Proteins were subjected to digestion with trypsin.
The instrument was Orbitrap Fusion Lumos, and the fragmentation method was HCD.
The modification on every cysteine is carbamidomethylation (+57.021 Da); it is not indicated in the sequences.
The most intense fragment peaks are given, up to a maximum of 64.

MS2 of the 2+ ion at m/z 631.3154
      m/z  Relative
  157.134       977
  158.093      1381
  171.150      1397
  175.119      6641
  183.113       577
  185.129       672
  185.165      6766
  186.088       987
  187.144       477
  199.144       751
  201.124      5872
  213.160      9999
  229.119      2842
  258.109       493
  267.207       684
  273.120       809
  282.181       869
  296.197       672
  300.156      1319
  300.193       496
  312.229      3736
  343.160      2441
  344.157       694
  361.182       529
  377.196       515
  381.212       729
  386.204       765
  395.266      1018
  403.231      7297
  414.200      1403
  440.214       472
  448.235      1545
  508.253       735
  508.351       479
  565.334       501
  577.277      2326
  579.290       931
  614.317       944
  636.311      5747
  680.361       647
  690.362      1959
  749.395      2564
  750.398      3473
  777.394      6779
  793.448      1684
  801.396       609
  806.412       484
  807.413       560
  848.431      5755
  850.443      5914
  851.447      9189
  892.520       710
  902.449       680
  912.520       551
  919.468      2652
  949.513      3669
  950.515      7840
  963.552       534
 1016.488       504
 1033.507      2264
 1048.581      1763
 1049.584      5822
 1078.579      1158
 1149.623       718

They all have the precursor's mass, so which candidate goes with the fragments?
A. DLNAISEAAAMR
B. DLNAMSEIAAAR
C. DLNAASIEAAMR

Candidate C, DLNAASIEAAMR. Tally of matched b and y ions: 10 for A, 8 for B and 12 for C.

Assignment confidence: 0.99
What each peak is: y1 (175.12), y3 (377.20), y4 (448.24), y5 (577.28), y6 (690.36), y7 (777.39), y8 (848.43), y9 (919.47), y10 (1033.51), b2 (229.12), b3 (343.16), b4 (414.20), y1-NH3 (158.09), y9-NH3 (902.45), y10-NH3 (1016.49), y10-H2O^2 (508.25), a2 (201.12), a4 (386.20), internal NAAS (344.16)
Probable co-eluting peptide: IADAVLDAIYAK (2+), giving b2 (185.13), b3 (300.16), y3 (381.21), y5 (565.33), y6 (680.36), y7 (793.45), y8 (892.52), y9 (963.55), y10 (1078.58), y11 (1149.62)